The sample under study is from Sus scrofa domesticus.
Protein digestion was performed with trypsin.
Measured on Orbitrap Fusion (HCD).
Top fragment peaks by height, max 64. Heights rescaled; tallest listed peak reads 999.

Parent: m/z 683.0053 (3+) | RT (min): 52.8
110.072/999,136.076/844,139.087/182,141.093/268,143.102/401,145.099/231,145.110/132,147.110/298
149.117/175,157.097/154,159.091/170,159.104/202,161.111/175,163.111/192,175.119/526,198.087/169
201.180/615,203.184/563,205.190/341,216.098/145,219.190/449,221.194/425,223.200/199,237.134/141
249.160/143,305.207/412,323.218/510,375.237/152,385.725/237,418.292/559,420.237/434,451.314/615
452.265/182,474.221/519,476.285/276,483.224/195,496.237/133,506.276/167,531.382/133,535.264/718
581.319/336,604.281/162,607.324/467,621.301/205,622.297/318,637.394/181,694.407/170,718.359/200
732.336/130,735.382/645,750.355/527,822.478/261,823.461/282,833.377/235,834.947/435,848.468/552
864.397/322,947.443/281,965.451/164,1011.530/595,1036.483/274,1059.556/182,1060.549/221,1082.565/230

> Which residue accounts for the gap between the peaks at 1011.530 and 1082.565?
Gap of 71.035 observed, consistent with residue mass 71.037 for alanine (A).

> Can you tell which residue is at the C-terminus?
Residue: arginine (R).

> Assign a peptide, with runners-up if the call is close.
* (itraq8)-DDSQNTAYLQMTSLR 0.99

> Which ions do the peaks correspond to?
136.08 = immonium Y | 175.12 = y1 | 375.24 = y3 | 420.24 = b1 | 476.29 = y4 | 506.28 = y8++ | 535.26 = b2 | 604.28 = b3-H2O | 607.32 = y5 | 622.30 = b3 | 718.36 = y6-NH3 | 732.34 = b4-H2O | 735.38 = y6 | 750.36 = b4 | 848.47 = y7 | 864.40 = b5 | 947.44 = b6-H2O | 965.45 = b6 | 1011.53 = y8 | 1036.48 = b7 | 1082.57 = y9

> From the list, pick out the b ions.
b1, b2, b3, b4, b5, b6 and b7.

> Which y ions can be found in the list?
y1, y3, y4, y5, y6, y7, y8 and y9.

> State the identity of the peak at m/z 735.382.
m/z 735.382 is labelled y6, which refers to the last 6 residues (QMTSLR), charge 1+.

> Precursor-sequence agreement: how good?
The deviation from the calculated m/z of 683.0071 is -2.6 ppm.